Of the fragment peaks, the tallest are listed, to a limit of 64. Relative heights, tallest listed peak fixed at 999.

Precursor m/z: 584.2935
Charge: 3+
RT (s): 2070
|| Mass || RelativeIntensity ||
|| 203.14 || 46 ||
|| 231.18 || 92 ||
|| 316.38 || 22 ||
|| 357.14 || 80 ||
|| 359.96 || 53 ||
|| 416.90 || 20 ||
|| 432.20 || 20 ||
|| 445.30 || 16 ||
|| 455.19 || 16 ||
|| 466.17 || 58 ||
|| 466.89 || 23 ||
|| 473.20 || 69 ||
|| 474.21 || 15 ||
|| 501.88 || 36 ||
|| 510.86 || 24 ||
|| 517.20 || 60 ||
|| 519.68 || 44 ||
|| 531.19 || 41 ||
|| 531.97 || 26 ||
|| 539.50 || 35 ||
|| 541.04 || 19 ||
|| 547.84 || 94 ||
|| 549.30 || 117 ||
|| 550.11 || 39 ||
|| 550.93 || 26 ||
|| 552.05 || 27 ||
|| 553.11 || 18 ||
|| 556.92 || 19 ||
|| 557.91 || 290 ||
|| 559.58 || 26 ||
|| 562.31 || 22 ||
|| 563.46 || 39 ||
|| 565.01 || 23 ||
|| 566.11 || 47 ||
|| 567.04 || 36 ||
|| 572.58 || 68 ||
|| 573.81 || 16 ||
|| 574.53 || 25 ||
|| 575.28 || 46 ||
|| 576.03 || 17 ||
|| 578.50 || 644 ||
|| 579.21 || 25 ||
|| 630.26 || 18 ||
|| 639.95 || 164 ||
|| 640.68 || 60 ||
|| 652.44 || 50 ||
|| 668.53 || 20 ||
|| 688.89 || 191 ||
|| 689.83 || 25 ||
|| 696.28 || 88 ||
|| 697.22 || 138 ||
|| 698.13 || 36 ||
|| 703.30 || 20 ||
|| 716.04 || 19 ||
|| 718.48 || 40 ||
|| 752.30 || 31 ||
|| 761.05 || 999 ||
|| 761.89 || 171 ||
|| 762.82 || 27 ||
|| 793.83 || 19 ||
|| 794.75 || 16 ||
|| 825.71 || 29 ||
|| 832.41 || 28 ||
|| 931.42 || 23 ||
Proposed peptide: TEELIAYVDEHYLR
P(correct): 99%
Chemical formula: C79H119N19O26; Monoisotopic mass: 1749.8574 Da; Mass error: +0.7 ppm; Precursor neutral mass: 1749.859 Da
Labelled peaks: 832.41: y6+ | 931.42: y7+ +V | 547.84: y8++ +Y | 639.95: y10++ +IA | 696.28: y11++ +L | 761.05: y12++ +E | 231.18: b2+ +TE | 473.20: b4+ +EL | 203.14: a2+ | 578.50: p-H2O+++ | 474.21: b4+ M+1

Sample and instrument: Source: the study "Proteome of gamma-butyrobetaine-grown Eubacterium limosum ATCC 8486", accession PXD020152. The sample was sourced from Eubacterium limosum. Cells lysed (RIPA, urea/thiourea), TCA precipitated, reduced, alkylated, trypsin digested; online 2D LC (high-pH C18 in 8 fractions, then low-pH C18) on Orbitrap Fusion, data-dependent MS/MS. Sample details: strain: ATCC 8486; genome: CP019962.1; material: cells; treatment: gamma-butyrobetaine as growth substrate; dose: 50 mM; medium: defined anaerobic low salt medium. Digestion of the proteins employed trypsin. The data come from Orbitrap Fusion. Fragment m/z values are accurate only to about 0.5.